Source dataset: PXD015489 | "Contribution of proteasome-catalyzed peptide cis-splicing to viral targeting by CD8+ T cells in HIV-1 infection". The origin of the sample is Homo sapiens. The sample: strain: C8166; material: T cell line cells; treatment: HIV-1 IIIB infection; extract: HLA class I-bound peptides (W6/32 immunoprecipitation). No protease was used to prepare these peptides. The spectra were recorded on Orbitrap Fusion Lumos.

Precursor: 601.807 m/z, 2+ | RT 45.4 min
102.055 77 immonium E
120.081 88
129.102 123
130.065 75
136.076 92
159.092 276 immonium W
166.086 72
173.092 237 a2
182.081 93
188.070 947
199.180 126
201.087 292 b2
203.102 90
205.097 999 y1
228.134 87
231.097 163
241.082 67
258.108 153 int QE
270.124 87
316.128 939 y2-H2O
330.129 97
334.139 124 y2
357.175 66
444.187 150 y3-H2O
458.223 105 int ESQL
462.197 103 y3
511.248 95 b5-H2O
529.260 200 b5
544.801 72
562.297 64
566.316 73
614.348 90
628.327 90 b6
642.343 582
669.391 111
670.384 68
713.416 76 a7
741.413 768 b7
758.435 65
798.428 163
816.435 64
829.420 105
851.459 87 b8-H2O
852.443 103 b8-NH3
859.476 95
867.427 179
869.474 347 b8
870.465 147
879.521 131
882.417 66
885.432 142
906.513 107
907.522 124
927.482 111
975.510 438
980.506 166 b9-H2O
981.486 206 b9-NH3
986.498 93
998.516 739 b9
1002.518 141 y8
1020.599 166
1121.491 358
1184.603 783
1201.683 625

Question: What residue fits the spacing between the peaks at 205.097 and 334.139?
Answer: The distance between the peaks is 129.042, which fits the residue mass of glutamate (E), 129.043.

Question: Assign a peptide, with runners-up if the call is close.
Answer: AESQLVLQEW - very strong

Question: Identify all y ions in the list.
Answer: y1, y2, y3 and y8.

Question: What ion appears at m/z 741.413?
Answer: m/z 741.413 is labelled b7, which refers to the first 7 residues (AESQLVL), charge 1+.

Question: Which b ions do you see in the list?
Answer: b2, b5, b6, b7, b8 and b9.